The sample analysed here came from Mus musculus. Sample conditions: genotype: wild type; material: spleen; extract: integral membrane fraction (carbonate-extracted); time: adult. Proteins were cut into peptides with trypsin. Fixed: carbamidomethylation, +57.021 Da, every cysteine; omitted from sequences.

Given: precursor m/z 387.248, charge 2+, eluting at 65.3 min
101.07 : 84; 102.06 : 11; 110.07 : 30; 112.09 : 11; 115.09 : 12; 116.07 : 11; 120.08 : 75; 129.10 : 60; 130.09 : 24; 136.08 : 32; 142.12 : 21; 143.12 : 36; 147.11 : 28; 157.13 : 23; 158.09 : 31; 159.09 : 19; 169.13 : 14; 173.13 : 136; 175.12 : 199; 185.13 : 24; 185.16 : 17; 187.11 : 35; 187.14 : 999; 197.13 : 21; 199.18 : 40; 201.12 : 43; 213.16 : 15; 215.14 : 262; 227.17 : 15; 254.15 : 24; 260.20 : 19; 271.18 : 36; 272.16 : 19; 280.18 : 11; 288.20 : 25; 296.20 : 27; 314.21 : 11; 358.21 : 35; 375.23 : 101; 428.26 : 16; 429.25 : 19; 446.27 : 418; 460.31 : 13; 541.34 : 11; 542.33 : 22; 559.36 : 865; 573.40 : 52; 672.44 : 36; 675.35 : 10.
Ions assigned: 175.12 (y1); 288.20 (y2); 375.23 (y3); 446.27 (y4); 559.36 (y5); 280.18 (y5 2+); 672.44 (y6); 215.14 (b2); 158.09 (y1-NH3); 271.18 (y2-NH3); 358.21 (y3-NH3); 428.26 (y4-H2O); 429.25 (y4-NH3); 541.34 (y5-H2O); 542.33 (y5-NH3); 197.13 (b2-H2O); 187.14 (a2); 157.13 (IA-CO internal); 173.13 (SI-CO internal); 185.13 (IA internal); 199.18 (LI-CO internal); 201.12 (SI internal); 227.17 (LI internal); 254.15 (IAS-H2O internal); 272.16 (IAS internal); 112.09 (immonium R-NH3)
Peptide matches:
1. TLIASIR | high
Elemental formula: C34H64N10O10
Calculated mass: 772.4807 Da
Intensity explained: 84%
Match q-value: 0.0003
Protein's organism: Mus musculus
Neutral mass: 772.481 Da
Residues whose order the peaks leave open: none